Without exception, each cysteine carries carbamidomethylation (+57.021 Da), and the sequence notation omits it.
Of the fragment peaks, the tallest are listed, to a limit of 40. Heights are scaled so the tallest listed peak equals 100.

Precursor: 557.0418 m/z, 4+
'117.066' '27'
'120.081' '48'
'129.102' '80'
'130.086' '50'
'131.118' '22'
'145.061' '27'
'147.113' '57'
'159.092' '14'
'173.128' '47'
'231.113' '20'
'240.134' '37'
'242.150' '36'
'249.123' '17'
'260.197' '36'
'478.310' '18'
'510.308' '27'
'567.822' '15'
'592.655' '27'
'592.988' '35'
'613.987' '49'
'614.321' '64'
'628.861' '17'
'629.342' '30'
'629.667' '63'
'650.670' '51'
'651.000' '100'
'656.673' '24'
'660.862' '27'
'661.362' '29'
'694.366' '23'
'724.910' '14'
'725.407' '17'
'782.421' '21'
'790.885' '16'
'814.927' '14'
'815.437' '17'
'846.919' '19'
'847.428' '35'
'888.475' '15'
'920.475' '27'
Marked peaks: a2 = 117.07 | imm F = 120.08 | y1-H2O = 129.10 | y1-NH3 = 130.09 | b2 = 145.06 | y1 = 147.11 | imm W = 159.09 | b3-H2O = 240.13 | y2 = 260.20 | y8-CH4SO++ = 478.31 | y8++ = 510.31 | y9++ = 567.82 | y14+++ = 613.99 | y14+++ isotope = 614.32 | y10-CH4SO++ = 628.86 | y15+++ = 656.67 | y10++ = 660.86 | y10++ isotope = 661.36 | y16+++ = 694.37 | y11++ = 724.91 | y11++ isotope = 725.41 | y12++ = 782.42 | y14-CH4SO++ = 888.48 | y14++ = 920.48
Putative peptide: GSLQFEDKWDFM(ox)RPIVLK - near certain, 99%
Modified residues: oxidation on M12 | Calculated mass: 2224.1351 Da | Share of listed intensity explained: 58% | From protein: Cullin-5 (CUL5, Q93034) | Protein positions: 11-28 | Organism: Homo sapiens | Observed mass: 2224.138 Da | Residues the ladder does not order: G1-S2, F5-E6, F11-V16

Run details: The material is from Homo sapiens. The digestion used trypsin. The technique used to fragment the peptides was HCD.